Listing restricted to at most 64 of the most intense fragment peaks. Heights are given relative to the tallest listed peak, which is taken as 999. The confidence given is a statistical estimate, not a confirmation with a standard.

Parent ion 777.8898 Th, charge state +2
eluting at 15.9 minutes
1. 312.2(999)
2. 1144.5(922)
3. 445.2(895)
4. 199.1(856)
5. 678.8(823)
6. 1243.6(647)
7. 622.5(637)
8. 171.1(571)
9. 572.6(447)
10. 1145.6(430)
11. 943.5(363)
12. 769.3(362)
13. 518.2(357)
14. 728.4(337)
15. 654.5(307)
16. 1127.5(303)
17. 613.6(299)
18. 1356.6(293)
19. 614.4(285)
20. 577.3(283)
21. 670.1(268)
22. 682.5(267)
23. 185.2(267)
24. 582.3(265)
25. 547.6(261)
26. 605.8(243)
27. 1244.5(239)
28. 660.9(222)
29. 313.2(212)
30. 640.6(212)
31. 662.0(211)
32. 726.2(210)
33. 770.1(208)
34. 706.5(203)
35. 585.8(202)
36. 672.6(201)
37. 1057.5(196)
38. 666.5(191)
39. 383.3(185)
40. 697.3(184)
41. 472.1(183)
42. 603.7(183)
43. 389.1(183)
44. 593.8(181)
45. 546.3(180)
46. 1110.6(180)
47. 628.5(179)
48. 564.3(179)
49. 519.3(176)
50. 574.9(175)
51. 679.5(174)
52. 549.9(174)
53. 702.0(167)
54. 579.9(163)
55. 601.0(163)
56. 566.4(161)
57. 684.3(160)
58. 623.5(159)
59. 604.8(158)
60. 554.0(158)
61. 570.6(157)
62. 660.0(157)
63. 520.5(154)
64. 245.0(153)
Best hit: VVIVSNGC[Carbamidomethyl]GSHPNSK (0.99)
Theoretical neutral mass: 1553.7620 Da
Explained intensity: 55%
Cleavages seen: 9 of 14
Observed mass: 1553.765 Da
Order not fixed by the main ion series: G7-C8, G9-S10, P12-K15
Matched peaks:
1. 312.2(999) (b3)
2. 1144.5(922) (y11)
3. 445.2(895) (y4)
4. 199.1(856) (b2)
5. 678.8(823) (y13++)
6. 1243.6(647) (y12)
7. 622.5(637) (y12++)
8. 171.1(571) (a2)
9. 572.6(447) (y11++)
10. 1145.6(430) (y11 M+1)
11. 943.5(363) (y9)
12. 769.3(362) (precursor-H2O++)
13. 518.2(357) (?)
14. 728.4(337) (y14++)
15. 654.5(307) (?)
16. 1127.5(303) (y11-NH3)
17. 613.6(299) (?)
18. 1356.6(293) (y13)
19. 614.4(285) (?)
20. 577.3(283) (?)
21. 670.1(268) (?)
22. 682.5(267) (?)
23. 185.2(267) (?)
24. 582.3(265) (y5)
25. 547.6(261) (?)
26. 605.8(243) (?)
27. 1244.5(239) (y12 M+1)
28. 660.9(222) (?)
29. 313.2(212) (?)
30. 640.6(212) (?)
31. 662.0(211) (?)
32. 726.2(210) (y7)
33. 770.1(208) (?)
34. 706.5(203) (?)
35. 585.8(202) (?)
36. 672.6(201) (?)
37. 1057.5(196) (y10)
38. 666.5(191) (?)
39. 383.3(185) (a4)
40. 697.3(184) (?)
41. 472.1(183) (?)
42. 603.7(183) (?)
43. 389.1(183) (?)
44. 593.8(181) (?)
45. 546.3(180) (?)
46. 1110.6(180) (b11)
47. 628.5(179) (?)
48. 564.3(179) (y5-H2O)
49. 519.3(176) (?)
50. 574.9(175) (?)
51. 679.5(174) (?)
52. 549.9(174) (?)
53. 702.0(167) (?)
54. 579.9(163) (?)
55. 601.0(163) (?)
56. 566.4(161) (?)
57. 684.3(160) (?)
58. 623.5(159) (?)
59. 604.8(158) (?)
60. 554.0(158) (?)
61. 570.6(157) (?)
62. 660.0(157) (?)
63. 520.5(154) (?)
64. 245.0(153) (?)

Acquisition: Material from Methylorubrum extorquens PA1 was analysed. The sample: strain: PA1; material: bacterial cells. Proteolysis: trypsin. The instrument was Orbitrap Fusion, and the fragmentation method was HCD. Expect fragment mass errors of up to 0.5 m/z.